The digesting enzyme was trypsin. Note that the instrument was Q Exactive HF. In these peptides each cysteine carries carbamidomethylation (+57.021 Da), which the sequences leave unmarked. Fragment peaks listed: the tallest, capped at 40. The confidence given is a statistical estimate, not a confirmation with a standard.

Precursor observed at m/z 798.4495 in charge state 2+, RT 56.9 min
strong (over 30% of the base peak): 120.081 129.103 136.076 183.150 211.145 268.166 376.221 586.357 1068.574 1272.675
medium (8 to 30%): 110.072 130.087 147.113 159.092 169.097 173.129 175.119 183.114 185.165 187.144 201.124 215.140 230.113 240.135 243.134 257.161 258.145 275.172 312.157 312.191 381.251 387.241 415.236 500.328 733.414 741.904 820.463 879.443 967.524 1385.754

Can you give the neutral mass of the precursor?
1594.884 Da, calculated as (m/z − 1.00728) × 2.

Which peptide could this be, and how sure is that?
  LPLGFTFSFPLTQK 99%

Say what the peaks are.
b2 = 211.15, a2 = 183.15, y5 = 586.36, immonium F = 120.08, y11 = 1272.68, int(PLG) = 268.17, y9 = 1068.57, y3 = 376.22, y1-H2O = 129.10, y1 = 147.11, y8 = 967.52, y2-NH3 = 258.15, y12 = 1385.75, y13++ = 741.90, int(PLGF) = 415.24, b4 = 381.25, int(LT-CO) = 187.14, y7 = 820.46, int(TQ) = 230.11, y1-NH3 = 130.09, y2 = 275.17, int(PLT) = 312.19, int(LT) = 215.14, y2-H2O = 257.16

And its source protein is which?
Phosphotransferase (C0KJJ7, Locusta migratoria), residues 134 to 147.

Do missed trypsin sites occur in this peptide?
None were missed.